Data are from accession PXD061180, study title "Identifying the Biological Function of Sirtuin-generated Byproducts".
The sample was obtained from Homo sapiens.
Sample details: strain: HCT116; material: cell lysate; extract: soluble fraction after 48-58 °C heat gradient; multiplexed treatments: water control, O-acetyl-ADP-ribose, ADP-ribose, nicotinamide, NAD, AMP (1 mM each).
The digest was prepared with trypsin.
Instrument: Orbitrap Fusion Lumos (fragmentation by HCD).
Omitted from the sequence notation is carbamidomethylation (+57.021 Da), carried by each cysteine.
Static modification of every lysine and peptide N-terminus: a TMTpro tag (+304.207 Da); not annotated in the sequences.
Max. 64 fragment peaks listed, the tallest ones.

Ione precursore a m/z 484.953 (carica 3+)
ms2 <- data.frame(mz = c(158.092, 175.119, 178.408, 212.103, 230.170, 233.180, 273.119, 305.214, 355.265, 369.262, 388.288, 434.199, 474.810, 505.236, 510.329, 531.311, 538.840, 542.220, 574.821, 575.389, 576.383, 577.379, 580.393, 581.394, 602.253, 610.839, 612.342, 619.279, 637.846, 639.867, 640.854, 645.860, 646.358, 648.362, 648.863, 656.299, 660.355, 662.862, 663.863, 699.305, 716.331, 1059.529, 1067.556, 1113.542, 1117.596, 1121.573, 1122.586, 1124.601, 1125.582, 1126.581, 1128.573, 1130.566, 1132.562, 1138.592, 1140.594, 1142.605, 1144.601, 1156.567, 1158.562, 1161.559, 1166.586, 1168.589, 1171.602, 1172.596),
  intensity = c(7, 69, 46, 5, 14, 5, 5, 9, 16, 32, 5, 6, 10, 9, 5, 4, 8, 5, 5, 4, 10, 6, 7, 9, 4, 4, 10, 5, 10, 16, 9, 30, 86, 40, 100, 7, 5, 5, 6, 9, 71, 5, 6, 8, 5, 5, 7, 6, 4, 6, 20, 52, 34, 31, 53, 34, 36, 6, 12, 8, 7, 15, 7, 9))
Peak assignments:
  175.119 y1 +R
  434.199 y4 +GSD
  505.236 y5 +A
  619.279 y6 +N
  716.331 y7 +P
  369.262 b1^2+ +K
  474.810 b3^2+ +PN
  510.329 b4^2+ +A
  538.840 b5^2+ +G
  639.867 b7^2+ +SD
  158.092 y1-17
  273.119 y2-17
  602.253 y6-17
  699.305 y7-17
  542.220 PNAGSD internal
  305.214 tag ion
Match: KPNAGSDR (prob. 99%)
PTMs: only the fixed ones | Intensity explained: 25% | Bonds covered: 6 of 7 | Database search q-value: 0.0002 | From protein: Ran-specific GTPase-activating protein (RANBP1, P43487) | Taxon: Homo sapiens